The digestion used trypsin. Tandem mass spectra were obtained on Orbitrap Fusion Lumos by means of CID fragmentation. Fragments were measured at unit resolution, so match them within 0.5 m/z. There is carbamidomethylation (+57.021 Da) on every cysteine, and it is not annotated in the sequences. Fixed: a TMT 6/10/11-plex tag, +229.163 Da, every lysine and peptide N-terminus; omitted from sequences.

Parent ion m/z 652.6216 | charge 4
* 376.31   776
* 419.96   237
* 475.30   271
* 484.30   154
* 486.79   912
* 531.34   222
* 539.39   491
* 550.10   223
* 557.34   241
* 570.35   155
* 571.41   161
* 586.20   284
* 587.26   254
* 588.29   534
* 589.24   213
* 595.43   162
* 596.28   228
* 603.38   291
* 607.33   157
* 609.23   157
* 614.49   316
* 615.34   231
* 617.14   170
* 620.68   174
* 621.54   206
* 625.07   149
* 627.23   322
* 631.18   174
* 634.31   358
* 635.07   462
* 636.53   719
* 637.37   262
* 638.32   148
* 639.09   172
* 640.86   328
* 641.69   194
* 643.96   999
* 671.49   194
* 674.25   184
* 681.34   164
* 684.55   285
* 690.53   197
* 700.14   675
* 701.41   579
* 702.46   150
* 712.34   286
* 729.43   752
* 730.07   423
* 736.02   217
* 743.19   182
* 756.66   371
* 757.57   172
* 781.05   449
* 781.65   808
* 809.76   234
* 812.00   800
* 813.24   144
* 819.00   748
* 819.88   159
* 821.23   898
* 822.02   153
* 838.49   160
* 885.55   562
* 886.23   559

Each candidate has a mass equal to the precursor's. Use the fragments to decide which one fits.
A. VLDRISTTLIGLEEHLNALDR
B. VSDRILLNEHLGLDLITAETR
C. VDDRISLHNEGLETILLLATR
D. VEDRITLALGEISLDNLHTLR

Option: A; peptide: VLDRISTTLIGLEEHLNALDR.

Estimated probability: 0.99
Matched peaks:
mz,ion
557.34,b3+
570.35,y5-H2O+
588.29,y5+
589.24,y5+ 13C
634.31,y11++
636.53,b15+++
671.49,b10++
690.53,y12++
700.14,b11++
701.41,y6+
702.46,y6+ 13C
756.66,b12++
812.00,b20+++ or b13-H2O++
821.23,b13++
838.49,y7+
885.55,b14++